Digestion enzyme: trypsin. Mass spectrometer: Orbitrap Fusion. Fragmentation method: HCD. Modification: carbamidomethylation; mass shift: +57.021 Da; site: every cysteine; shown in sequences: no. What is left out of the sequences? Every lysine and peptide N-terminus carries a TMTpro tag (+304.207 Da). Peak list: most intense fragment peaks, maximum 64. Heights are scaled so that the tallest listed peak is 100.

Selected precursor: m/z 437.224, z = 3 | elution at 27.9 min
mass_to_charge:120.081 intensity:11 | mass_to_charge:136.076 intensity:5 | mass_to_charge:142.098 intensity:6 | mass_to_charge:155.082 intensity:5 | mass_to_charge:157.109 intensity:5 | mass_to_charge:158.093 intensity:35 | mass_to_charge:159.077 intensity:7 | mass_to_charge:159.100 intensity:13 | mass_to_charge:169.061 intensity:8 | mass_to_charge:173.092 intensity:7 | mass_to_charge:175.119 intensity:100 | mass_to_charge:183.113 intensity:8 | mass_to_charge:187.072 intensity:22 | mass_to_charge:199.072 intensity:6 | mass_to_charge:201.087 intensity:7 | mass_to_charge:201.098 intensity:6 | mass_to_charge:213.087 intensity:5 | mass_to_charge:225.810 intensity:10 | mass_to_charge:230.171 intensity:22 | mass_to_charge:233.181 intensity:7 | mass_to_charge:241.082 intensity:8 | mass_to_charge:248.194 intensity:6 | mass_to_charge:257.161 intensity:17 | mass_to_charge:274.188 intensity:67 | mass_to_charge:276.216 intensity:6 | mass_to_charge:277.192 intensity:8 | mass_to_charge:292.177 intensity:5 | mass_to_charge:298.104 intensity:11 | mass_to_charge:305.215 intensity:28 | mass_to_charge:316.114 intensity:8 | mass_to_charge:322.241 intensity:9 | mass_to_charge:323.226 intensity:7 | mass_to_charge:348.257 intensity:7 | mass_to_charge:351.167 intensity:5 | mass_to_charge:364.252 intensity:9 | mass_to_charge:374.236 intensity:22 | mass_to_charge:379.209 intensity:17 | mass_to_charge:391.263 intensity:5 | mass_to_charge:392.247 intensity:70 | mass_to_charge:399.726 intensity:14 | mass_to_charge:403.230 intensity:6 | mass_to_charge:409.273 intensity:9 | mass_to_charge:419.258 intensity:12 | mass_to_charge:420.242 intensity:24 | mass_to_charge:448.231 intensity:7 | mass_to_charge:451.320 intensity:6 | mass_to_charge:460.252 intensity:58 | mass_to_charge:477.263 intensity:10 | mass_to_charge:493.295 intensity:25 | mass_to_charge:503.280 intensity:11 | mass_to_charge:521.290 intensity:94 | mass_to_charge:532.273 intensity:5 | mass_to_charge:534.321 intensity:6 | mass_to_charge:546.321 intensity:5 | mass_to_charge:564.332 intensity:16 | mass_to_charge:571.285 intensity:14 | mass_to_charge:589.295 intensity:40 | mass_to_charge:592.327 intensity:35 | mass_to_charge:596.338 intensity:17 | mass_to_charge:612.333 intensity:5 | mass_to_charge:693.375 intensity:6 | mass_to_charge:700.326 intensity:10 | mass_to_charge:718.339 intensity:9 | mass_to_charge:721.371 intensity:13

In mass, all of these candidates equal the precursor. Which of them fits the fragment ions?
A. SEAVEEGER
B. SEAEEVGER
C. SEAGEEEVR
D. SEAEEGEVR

D fits best.

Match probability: 99%
Ions assigned: y1-H2O (157.109) | y1-NH3 (158.093) | EG-CO internal (159.077) | EG-H2O internal (169.061) | EA-CO internal (173.092) | y1 (175.119) | EG internal (187.072) | EA internal (201.087) | y2-NH3 (257.161) | y2 (274.188) | EEG-H2O internal (298.104) | cleaved tag (305.215) | EEG internal (316.114) | a1 (364.252) | b1 (392.247) | y3 (403.230) | y4 (460.252) | a2 (493.295) | b2-H2O (503.280) | b2 (521.290) | a3 (564.332) | y5-H2O (571.285) | y5 (589.295) | b3 (592.327) | a4 (693.375) | y6-H2O (700.326) | y6 (718.339) | b4 (721.371)